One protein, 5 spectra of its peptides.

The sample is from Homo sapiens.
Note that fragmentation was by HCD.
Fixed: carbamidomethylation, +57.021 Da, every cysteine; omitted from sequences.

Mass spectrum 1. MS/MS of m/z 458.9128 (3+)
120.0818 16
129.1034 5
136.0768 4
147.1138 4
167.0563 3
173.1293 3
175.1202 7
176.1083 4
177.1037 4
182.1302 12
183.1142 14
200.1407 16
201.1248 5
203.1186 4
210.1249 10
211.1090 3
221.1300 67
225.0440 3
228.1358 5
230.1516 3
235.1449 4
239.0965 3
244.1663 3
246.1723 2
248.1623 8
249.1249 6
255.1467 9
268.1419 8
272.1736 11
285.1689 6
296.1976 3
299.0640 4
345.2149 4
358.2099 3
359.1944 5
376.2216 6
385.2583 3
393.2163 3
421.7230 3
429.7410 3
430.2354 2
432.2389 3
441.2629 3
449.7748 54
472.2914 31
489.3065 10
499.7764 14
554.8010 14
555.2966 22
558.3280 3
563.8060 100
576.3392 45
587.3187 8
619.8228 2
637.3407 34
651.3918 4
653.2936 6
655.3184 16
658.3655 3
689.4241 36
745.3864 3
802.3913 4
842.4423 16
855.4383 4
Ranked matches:
1. TFQRPSADSLPR, 99%
Fragment assignments:
175.1202,y1
272.1736,y2
385.2583,y3
472.2914,y4
587.3187,y5
745.3864,y7
842.4423,y8
421.7230,y8^2+
499.7764,y9^2+
563.8060,y10^2+
637.3407,y11^2+
249.1249,b2
359.1944,b6^2+
255.1467,y2-NH3
228.1358,y4-NH3^2+
554.8010,y10-H2O^2+
555.2966,y10-NH3^2+
221.1300,a2
173.1293,int(SL-CO)
183.1142,int(SL-H2O)
201.1248,int(SL)
285.1689,int(QR)
432.2389,int(FQR)
120.0818,immonium F

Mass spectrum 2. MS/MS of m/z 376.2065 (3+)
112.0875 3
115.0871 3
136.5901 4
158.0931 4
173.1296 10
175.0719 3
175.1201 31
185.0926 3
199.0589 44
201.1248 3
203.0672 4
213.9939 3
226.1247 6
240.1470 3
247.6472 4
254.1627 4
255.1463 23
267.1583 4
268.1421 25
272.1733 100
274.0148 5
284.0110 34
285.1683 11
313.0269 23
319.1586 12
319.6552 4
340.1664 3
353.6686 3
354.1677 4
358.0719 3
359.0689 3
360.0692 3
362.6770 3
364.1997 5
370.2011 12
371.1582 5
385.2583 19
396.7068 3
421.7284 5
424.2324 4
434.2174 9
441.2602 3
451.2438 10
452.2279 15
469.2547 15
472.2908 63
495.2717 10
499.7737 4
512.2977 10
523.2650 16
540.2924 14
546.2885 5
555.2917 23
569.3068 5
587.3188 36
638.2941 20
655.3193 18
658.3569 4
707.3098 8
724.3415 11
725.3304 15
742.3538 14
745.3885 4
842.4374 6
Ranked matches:
1. QRPSADSLPR, 99%
Fragment assignments:
175.1201,y1
272.1733,y2
136.5901,y2^2+
385.2583,y3
472.2908,y4
587.3188,y5
658.3569,y6
745.3885,y7
842.4374,y8
421.7284,y8^2+
499.7737,y9^2+
285.1683,b2
469.2547,b4
540.2924,b5
655.3193,b6
742.3538,b7
158.0931,y1-NH3
254.1627,y2-H2O
255.1463,y2-NH3
569.3068,y5-H2O
267.1583,b2-H2O
268.1421,b2-NH3
451.2438,b4-H2O
452.2279,b4-NH3
226.1247,b4-H2O^2+
523.2650,b5-NH3
638.2941,b6-NH3
319.1586,b6-H2O^2+
724.3415,b7-H2O
725.3304,b7-NH3
362.6770,b7-H2O^2+
441.2602,a4
512.2977,a5
370.2011,precursor-H2O^3+
173.1296,int(SL-CO)
175.0719,int(DS-CO)
185.0926,int(PS)
201.1248,int(SL)
203.0672,int(DS)
371.1582,int(PSAD)
112.0875,immonium R-NH3

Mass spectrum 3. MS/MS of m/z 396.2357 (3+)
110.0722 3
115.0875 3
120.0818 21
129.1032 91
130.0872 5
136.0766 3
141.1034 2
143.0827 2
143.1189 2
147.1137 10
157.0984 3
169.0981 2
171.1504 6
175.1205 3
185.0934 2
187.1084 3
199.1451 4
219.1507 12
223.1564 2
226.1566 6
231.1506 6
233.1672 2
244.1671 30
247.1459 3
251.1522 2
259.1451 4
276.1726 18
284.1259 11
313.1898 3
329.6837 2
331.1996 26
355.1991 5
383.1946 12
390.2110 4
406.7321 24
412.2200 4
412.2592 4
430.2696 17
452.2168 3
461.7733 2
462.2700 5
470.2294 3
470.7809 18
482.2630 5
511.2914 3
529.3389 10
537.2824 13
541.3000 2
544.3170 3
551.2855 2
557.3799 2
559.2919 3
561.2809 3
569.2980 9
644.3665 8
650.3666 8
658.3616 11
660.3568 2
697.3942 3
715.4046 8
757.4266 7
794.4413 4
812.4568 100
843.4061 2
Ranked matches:
1. VFKPADVVSPK, 99%
Fragment assignments:
147.1137,y1
244.1671,y2
331.1996,y3
430.2696,y4
529.3389,y5
644.3665,y6
715.4046,y7
812.4568,y8
406.7321,y8^2+
470.7809,y9^2+
544.3170,y10^2+
247.1459,b2
658.3616,b6
329.6837,b6^2+
757.4266,b7
129.1032,y1-H2O
130.0872,y1-NH3
226.1566,y2-H2O
313.1898,y3-H2O
157.0984,y3-H2O^2+
412.2592,y4-H2O
697.3942,y7-H2O
794.4413,y8-H2O
461.7733,y9-H2O^2+
462.2700,y9-NH3^2+
219.1507,a2
141.1034,int(PA-CO)
169.0981,int(PA)
171.1504,int(VV-CO)
185.0934,int(SP)
187.1084,int(VS)
199.1451,int(VV)
276.1726,int(FK)
284.1259,int(PAD)
383.1946,int(PADV)
412.2200,int(KPAD)
482.2630,int(PADVV)
569.2980,int(PADVVS)
120.0818,immonium F

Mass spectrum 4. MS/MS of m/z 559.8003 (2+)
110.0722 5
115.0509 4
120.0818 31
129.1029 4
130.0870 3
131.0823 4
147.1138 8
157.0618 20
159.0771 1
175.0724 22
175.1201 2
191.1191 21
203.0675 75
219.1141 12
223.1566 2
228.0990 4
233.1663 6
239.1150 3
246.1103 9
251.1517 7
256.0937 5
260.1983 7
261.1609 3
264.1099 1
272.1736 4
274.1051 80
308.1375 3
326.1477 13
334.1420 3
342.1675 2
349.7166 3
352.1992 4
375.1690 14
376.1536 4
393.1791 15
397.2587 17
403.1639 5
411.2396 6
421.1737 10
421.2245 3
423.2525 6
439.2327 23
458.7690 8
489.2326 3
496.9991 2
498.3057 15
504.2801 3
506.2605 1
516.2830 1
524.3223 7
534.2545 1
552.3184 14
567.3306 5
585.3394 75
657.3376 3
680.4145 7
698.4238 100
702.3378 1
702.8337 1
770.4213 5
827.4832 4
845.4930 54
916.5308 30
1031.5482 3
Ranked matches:
1. SDAFLSTHLK, 99%
Fragment assignments:
147.1138,y1
260.1983,y2
397.2587,y3
498.3057,y4
585.3394,y5
698.4238,y6
349.7166,y6^2+
845.4930,y7
423.2525,y7^2+
916.5308,y8
458.7690,y8^2+
516.2830,y9^2+
203.0675,b2
274.1051,b3
421.1737,b4
534.2545,b5
129.1029,y1-H2O
130.0870,y1-NH3
567.3306,y5-H2O
680.4145,y6-H2O
827.4832,y7-H2O
256.0937,b3-H2O
403.1639,b4-H2O
175.0724,a2
246.1103,a3
393.1791,a4
506.2605,a5
191.1191,int(AF-CO)
219.1141,int(AF)
223.1566,int(HL-CO)
233.1663,int(FL-CO)
239.1150,int(TH)
251.1517,int(HL)
261.1609,int(FL)
308.1375,int(STH-H2O)
326.1477,int(STH)
334.1420,int(DAF)
352.1992,int(THL)
439.2327,int(LSTH)
110.0722,immonium H
120.0818,immonium F

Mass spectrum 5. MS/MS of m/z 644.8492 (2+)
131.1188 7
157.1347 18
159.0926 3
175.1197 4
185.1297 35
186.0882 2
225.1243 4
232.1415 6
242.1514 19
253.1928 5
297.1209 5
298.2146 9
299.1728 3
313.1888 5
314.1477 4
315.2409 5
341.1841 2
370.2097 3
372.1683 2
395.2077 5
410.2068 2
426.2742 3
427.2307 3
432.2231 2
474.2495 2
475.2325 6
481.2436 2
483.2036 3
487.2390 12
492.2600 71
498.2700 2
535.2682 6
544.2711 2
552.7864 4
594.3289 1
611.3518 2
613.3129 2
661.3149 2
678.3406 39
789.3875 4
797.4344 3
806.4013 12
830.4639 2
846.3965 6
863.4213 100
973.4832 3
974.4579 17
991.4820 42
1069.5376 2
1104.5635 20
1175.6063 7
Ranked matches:
1. LALQGQWPYGR, 99%
Fragment assignments:
175.1197,y1
232.1415,y2
395.2077,y3
492.2600,y4
678.3406,y5
806.4013,y6
863.4213,y7
991.4820,y8
1104.5635,y9
552.7864,y9^2+
1175.6063,y10
185.1297,b2
298.2146,b3
426.2742,b4
611.3518,b6
797.4344,b7
474.2495,y4-H2O
475.2325,y4-NH3
661.3149,y5-NH3
846.3965,y7-NH3
974.4579,y8-NH3
544.2711,y9-NH3^2+
594.3289,b6-NH3
157.1347,a2
186.0882,int(QG)
242.1514,int(LQ)
299.1728,int(LQG)
313.1888,int(ALQ)
314.1477,int(QGQ)
370.2097,int(ALQG)
372.1683,int(GQW)
427.2307,int(LQGQ)
159.0926,immonium W

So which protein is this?
C3a anaphylatoxin chemotactic receptor (C3AR1, Q16581).

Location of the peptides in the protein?
LALQGQWPYGR (82-92), TFQRPSADSLPR (233-244), QRPSADSLPR (235-244), VFKPADVVSPK (258-268), SDAFLSTHLK (286-295).

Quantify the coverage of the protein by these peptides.
Coverage = 44/482 residues = 9%.